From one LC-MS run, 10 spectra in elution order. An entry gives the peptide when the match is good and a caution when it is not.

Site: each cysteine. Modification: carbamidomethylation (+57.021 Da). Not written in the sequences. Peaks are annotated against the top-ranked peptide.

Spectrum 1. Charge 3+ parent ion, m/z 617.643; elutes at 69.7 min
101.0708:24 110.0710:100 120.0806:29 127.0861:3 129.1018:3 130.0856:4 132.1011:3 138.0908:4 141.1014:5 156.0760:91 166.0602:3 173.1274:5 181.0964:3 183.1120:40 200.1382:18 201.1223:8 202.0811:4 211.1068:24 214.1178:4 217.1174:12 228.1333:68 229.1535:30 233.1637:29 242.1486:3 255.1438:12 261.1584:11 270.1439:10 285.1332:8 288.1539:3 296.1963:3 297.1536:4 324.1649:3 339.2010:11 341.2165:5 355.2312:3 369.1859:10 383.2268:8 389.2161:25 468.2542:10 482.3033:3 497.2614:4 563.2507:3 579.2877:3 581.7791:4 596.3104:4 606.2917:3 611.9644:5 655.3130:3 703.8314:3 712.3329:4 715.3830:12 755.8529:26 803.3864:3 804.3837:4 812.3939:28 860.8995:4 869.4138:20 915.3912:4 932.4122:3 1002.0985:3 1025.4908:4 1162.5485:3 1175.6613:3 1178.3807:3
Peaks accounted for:
110.0710	H immonium
156.0760	y1
228.1333	b2
183.1120	internal LS-18
120.0806	F immonium
812.3939	y14^2
755.8529	y13^2
211.1068	b2-17
101.0708	Q immonium
869.4138	y15^2
200.1382	a2
255.1438	y2
468.2542	y4
369.1859	y3
285.1332	internal FH
201.1223	internal LS
611.9644	parent-17^3
173.1274	internal LS-28
341.2165	b3
1025.4908	y9
581.7791	y10^2
860.8995	y15-17^2
202.0811	internal SN
214.1178	internal VN
596.3104	y5
712.3329	y12^2
563.2507	b10-17^2
242.1486	internal LQ
803.3864	y14-18^2
655.3130	y11^2
579.2877	y5-17
1162.5485	y10
Suggested sequence: LNLSNFHSNDLQVNVH
P(correct): 99%
Not ruled out: none
Modifications: none
Intensity explained: 72%
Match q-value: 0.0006
Neutral mass: 1849.907 Da
Specificity: one end was not made by the enzyme

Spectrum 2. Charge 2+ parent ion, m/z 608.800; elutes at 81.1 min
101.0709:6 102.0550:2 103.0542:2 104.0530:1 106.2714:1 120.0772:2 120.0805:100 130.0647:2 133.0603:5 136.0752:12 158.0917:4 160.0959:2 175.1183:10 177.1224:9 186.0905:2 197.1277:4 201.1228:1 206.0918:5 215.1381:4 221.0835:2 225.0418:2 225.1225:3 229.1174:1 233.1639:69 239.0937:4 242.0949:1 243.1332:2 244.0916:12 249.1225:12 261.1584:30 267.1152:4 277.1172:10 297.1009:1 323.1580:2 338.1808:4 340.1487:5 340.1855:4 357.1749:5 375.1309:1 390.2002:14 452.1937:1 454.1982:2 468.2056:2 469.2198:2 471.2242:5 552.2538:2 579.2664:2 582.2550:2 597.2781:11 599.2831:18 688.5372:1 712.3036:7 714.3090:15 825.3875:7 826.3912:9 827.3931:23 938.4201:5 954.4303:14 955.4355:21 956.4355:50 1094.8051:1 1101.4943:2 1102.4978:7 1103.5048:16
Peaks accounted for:
120.0805	F immonium
233.1639	a2
956.4355	y7 M+2
261.1584	b2
827.3931	y6 M+2
955.4355	y7 M+1
599.2831	parent-17^2
1103.5048	y8 M+2
390.2002	b3
954.4303	y7
249.1225	internal FE-28
136.0752	Y immonium
244.0916	internal DQ
597.2781	y4
277.1172	internal FE
175.1183	y1
826.3912	y6 M+1
825.3875	y6
1102.4978	y8 M+1
712.3036	y5
101.0709	Q immonium
357.1749	internal LDQ
338.1808	y2
215.1381	internal EL-28
158.0917	y1-17
225.1225	internal EL-18
243.1332	internal EL
102.0550	E immonium
469.2198	y3
1101.4943	y8
579.2664	y4-18
104.0530	M immonium
229.1174	internal LD
201.1228	internal LD-28
452.1937	y3-17
375.1309	internal DQM
Suggested sequence: IFELDQMYR isolated at M+2
P(correct): 99%
Not ruled out: none
Modifications: none
Intensity explained: 84%
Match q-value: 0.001
Neutral mass: 1215.585 Da (M+2 peak)

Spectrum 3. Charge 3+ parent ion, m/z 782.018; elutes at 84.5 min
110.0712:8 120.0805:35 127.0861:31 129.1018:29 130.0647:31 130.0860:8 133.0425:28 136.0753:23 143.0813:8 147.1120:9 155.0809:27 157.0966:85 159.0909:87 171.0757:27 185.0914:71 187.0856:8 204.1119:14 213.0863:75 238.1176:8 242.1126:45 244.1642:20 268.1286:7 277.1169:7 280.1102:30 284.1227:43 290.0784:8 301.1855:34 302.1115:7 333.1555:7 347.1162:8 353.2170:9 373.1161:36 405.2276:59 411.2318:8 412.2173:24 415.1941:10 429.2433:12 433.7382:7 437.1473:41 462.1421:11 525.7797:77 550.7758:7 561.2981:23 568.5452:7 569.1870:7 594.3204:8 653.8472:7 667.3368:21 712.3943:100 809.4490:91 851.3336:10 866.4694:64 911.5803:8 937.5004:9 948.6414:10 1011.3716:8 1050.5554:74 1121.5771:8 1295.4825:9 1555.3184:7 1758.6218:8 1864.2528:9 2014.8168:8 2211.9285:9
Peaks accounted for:
712.3943	y7
809.4490	y8
159.0909	W immonium
157.0966	internal AP(ox)-28
525.7797	y11^2
213.0863	internal PD
1050.5554	y11
185.0914	internal AP(ox)
866.4694	y9
405.2276	y8^2
242.1126	internal P(ox)AG
284.1227	internal PDA
437.1473	internal CFE
373.1161	internal CPD
120.0805	F immonium
301.1855	y3
127.0861	internal GP-28
129.1018	y1-18
133.0425	C(cam) immonium
171.0757	internal P(ox)G
155.0809	internal GP
412.2173	y4-17
561.2981	y12^2
667.3368	y14^2
244.1642	y2
429.2433	y4
462.1421	internal DWC
415.1941	b3
851.3336	b6
147.1120	y1
937.5004	y10
411.2318	y4-18
1011.3716	b7
130.0860	y1-17
347.1162	internal WC
143.0813	internal P(ox)G-28
290.0784	internal EC
277.1169	internal FE
433.7382	y9^2
268.1286	internal GPP(ox)
302.1115	internal DW
Suggested sequence: IDWCFECPDAP(ox)AGPP(ox)GIQGPK
P(correct): 75%
Not ruled out: none
Neutral mass: 2343.032 Da

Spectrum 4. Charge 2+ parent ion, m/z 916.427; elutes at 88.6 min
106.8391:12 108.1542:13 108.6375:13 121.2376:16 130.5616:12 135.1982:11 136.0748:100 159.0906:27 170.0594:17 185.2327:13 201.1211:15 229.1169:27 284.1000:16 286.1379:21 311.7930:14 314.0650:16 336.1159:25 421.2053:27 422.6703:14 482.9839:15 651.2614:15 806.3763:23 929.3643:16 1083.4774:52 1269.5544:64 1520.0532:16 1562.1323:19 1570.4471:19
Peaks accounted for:
136.0748	Y immonium
1269.5544	y9
1083.4774	y8
229.1169	b2
159.0906	W immonium
336.1159	internal DGY
806.3763	y6
286.1379	b3
201.1211	a2
Suggested sequence: LDGYLWNYQTEICR isolated at M+1
P(correct): 90%
Not ruled out: none
Modifications: only the fixed ones
Intensity explained: 55%
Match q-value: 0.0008
Neutral mass: 1830.839 Da (M+1 peak)

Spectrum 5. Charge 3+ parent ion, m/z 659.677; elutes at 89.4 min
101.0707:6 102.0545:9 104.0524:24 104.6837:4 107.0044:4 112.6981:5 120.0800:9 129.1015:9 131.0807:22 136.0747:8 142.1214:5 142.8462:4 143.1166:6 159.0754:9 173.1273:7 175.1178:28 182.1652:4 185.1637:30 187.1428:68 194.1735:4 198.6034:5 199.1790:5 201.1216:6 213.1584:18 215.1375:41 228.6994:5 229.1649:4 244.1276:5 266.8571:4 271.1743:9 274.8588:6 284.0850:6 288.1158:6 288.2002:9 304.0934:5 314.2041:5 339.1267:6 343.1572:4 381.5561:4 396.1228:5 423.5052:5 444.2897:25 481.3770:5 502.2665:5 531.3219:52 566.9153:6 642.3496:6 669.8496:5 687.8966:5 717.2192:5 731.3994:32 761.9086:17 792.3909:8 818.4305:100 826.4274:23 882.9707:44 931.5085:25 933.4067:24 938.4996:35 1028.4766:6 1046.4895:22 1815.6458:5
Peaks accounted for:
818.4305	y8
531.3219	y5
731.3994	y7
185.1637	a2
175.1178	y1
444.2897	y4
931.5085	y9
104.0524	M immonium
933.4067	b9
1046.4895	b10
131.0807	internal TG-28
213.1584	b2
102.0545	E immonium
159.0754	internal TG
271.1743	y2-17
288.2002	y2
173.1273	internal VT-28
201.1216	internal VT
1028.4766	b10-18
288.1158	internal SAE
642.3496	y6-18
101.0707	Q immonium
502.2665	b5
304.0934	internal N(deam)GM
314.2041	b3
244.1276	internal SGV
Suggested sequence: IVTGMQN(deam)GMIISAESGVIR
P(correct): 85%
Not ruled out: none
Modifications: deamidation on N7
Intensity explained: 56%
Neutral mass: 1976.009 Da

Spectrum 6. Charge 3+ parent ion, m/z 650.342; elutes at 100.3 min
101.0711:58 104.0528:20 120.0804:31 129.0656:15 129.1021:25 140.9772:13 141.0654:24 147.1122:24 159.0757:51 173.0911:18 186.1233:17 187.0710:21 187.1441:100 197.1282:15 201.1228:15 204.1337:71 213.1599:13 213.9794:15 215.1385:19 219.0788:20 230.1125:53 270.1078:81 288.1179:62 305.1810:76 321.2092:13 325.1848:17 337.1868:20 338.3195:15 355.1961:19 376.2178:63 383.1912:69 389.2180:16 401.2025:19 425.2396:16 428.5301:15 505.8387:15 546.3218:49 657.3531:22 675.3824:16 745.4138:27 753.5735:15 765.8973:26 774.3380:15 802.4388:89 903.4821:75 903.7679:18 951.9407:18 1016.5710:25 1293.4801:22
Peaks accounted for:
187.1441	internal TI-28
802.4388	y9
270.1078	b3-18
305.1810	y3
903.4821	y10
204.1337	y2
383.1912	b4-18
376.2178	y4
288.1179	b3
101.0711	Q immonium
230.1125	internal TGA
159.0757	a2
546.3218	y6
745.4138	y8
765.8973	y16-17^2
1016.5710	y11
129.1021	y1-18
147.1122	y1
657.3531	y7-17
187.0710	b2
104.0528	M immonium
401.2025	b4
215.1385	internal TI
173.0911	internal AT
186.1233	y2-18
197.1282	internal TI-18
129.0656	internal GA
Suggested sequence: ADTIIDMATLTGAQGLATGK isolated at M+1
P(correct): 99%
Not ruled out: none
Modifications: none
Intensity explained: 76%
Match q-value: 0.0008
Neutral mass: 1948.004 Da (M+1 peak)

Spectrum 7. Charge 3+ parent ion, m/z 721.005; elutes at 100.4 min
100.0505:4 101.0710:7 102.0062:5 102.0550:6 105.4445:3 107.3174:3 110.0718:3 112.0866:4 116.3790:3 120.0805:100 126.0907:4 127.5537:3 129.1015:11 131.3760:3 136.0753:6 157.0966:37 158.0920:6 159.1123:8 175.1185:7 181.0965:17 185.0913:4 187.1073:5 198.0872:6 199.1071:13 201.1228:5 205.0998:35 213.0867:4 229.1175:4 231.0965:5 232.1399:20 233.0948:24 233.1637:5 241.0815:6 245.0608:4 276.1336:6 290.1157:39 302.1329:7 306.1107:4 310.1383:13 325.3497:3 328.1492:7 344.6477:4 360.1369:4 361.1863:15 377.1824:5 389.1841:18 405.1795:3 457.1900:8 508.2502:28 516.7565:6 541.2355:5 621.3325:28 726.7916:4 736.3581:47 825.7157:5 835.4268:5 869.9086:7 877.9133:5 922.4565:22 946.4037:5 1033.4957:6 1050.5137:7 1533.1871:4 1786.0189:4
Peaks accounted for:
120.0805	F immonium
736.3581	y6
290.1157	b3
157.0966	internal GV
205.0998	a2
508.2502	y4
621.3325	y5
233.0948	b2
922.4565	y8
232.1399	y2
389.1841	b4
181.0965	y3^2
361.1863	y3
129.1015	internal GV-28
159.1123	internal SV-28
175.1185	y1
302.1329	internal SVD
1050.5137	y9
101.0710	Q immonium
1033.4957	y9-17
158.0920	y1-17
102.0550	E immonium
276.1336	internal FQ
516.7565	y9-18^2
187.1073	internal SV
231.0965	internal TE
835.4268	y7
201.1228	internal DL-28
377.1824	internal TFQ
213.0867	internal TE-18
360.1369	internal TEE
112.0866	R-17 immonium
229.1175	internal DL
Suggested sequence: TMGVP(ox)TEETFQSVDLFEGR isolated at M+2
P(correct): 90%
Not ruled out: TM(ox)GVPTEETFQSVDLFEGR isolated at M+2 (5%)
The peaks do not settle the modification site.
Modifications: oxidation on P5
Intensity explained: 77%
Neutral mass: 2159.993 Da (M+2 peak)

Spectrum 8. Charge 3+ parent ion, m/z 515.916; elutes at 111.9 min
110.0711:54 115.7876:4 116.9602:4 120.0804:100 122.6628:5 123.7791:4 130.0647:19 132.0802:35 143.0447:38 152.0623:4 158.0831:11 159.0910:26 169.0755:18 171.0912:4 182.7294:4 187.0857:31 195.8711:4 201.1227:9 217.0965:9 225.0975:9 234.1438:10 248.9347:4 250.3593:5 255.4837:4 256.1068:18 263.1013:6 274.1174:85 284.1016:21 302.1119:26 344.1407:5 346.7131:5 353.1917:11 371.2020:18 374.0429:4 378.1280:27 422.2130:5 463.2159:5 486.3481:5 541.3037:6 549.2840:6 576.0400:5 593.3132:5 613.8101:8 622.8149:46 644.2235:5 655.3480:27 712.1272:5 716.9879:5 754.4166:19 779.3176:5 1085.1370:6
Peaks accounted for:
120.0804	F immonium
274.1174	a2
110.0711	H immonium
622.8149	y11^2
378.1280	internal FDD
655.3480	y6
302.1119	b2
159.0910	W immonium
284.1016	b2-18
754.4166	y7
371.2020	y3
353.1917	y3-18
234.1438	y2
225.0975	internal HS
613.8101	y11-18^2
263.1013	internal FD
541.3037	y5
549.2840	y10^2
422.2130	internal NGLH
344.1407	internal DDL
Suggested sequence: DWFDDLVNGLHSK
P(correct): 99%
Not ruled out: none
Modifications: none
Intensity explained: 64%
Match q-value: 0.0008
Neutral mass: 1544.726 Da
Specificity: one end was not made by the enzyme

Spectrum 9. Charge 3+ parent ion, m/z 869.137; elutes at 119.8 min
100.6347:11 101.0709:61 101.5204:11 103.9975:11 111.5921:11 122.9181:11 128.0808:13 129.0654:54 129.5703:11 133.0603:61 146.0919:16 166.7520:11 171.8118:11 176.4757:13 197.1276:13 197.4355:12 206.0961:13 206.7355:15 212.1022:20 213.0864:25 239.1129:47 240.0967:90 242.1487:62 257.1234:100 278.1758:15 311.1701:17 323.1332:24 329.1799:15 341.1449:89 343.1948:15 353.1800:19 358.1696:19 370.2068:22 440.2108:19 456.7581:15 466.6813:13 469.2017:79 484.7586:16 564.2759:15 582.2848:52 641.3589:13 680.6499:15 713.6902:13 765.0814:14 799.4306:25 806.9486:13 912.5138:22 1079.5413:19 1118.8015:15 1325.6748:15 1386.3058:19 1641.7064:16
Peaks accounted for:
257.1234	b2
240.0967	b2-17
341.1449	b3-17
469.2017	internal PDQQ
101.0709	a1
133.0603	y1
582.2848	internal PDQQI
239.1129	b2-18
799.4306	b7
370.2068	internal LQQ
912.5138	b8
358.1696	b3
440.2108	b4-17
311.1701	internal QTV-18
343.1948	internal QTL
329.1799	internal QTV
Suggested sequence: QQTVQTLLQQLPDQQILQQQLN
P(correct): 60%
Not ruled out: none
Neutral mass: 2604.389 Da

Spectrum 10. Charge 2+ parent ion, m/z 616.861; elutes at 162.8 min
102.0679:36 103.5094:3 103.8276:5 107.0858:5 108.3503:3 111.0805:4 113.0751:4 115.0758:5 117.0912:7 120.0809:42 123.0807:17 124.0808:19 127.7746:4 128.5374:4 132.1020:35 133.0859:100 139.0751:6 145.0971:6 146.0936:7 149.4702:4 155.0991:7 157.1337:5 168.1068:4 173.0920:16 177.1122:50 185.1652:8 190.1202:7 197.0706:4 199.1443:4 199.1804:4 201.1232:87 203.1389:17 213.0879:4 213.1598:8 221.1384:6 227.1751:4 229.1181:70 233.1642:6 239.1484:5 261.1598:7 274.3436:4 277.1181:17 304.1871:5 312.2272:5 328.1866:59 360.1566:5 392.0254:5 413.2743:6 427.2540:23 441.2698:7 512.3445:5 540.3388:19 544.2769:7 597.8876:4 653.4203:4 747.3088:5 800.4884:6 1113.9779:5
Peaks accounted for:
201.1232	a2
229.1181	b2
328.1866	b3
120.0809	F immonium
132.1020	y1
427.2540	b4
540.3388	b5
203.1389	y2
277.1181	internal FE
173.0920	internal TA
213.1598	internal LV
185.1652	internal LV-28
261.1598	internal LF
233.1642	internal LF-28
800.4884	b7
145.0971	internal TA-28
304.1871	y3
512.3445	a5
312.2272	internal LVV
653.4203	b6
227.1751	internal LL
199.1804	internal LL-28
199.1443	internal VV
Suggested sequence: DLVVLLFETAL
P(correct): 99%
Not ruled out: none
Modifications: none
Intensity explained: 55%
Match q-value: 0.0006
Neutral mass: 1231.707 Da
Specificity: one end was not made by the enzyme

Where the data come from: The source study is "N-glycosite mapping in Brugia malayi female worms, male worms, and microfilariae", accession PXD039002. In terms of species, the sample is from Brugia malayi. Sample details: material: whole worms; time: adult female; treatment: PNGase F deglycosylation in 18O water; extract: total tryptic peptides (no enrichment). enzyme=trypsin. Fragment spectra were generated by HCD and measured on Q Exactive.